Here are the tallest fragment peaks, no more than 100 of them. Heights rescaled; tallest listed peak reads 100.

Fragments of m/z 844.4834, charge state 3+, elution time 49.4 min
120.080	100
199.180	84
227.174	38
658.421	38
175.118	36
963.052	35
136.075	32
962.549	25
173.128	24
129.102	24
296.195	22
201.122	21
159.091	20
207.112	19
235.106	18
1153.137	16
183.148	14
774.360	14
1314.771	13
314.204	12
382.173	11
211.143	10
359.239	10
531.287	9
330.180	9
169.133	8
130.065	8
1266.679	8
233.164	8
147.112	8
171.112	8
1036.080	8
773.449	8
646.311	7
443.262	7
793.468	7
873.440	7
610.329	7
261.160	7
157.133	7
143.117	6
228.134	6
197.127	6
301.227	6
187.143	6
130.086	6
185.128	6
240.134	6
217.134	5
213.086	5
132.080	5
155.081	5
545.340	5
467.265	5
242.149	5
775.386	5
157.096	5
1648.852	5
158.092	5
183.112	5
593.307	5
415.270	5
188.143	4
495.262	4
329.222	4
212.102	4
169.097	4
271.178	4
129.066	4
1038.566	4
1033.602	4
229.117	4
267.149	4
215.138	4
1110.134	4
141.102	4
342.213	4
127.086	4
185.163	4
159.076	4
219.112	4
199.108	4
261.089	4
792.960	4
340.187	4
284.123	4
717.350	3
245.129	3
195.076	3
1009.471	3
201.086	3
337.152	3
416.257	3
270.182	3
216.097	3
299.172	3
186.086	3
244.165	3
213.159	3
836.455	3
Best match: IISFFPLENRPALFLDLSVALR
Estimated confidence: almost certain
Modified residues: none
Theoretical neutral mass: 2530.4312 Da
Mass error: -1.1 ppm
Backbone bonds with an ion: 12 of 21
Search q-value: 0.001
Explained peaks: 120.08 (immonium F), 141.10 (internal PA-CO), 143.12 (internal VA-CO), 157.13 (internal AL-CO), 158.09 (y1-NH3), 169.10 (internal PA), 171.11 (internal VA), 173.13 (internal IS-CO), 175.12 (y1), 183.11 (internal IS-H2O), 183.15 (internal PL-CO), 185.13 (internal AL), 199.18 (a2), 201.12 (internal IS), 207.11 (internal SF-CO), 211.14 (internal PL), 217.13 (internal FP-CO), 227.17 (b2), 229.12 (internal LD), 233.16 (internal LF-CO), 235.11 (internal SF), 245.13 (internal FP), 261.16 (internal LF), 271.18 (y2-NH3), 296.20 (b3-H2O), 314.20 (b3), 340.19 (internal PLE), 342.21 (y3-NH3), 359.24 (y3), 382.17 (internal SFF), 443.26 (b4-H2O), 545.34 (y5), 610.33 (internal PLENR), 658.42 (y6), 773.45 (y7), 792.96 (y14^2+), 962.55 (y17^2+), 963.05 (y17^2+ 13C), 1033.60 (y9), 1036.08 (y18^2+), 1153.14 (y20^2+), 1314.77 (y12)

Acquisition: The proteins were cleaved with trypsin. The instrument in this experiment was Q Exactive; ions were fragmented by HCD.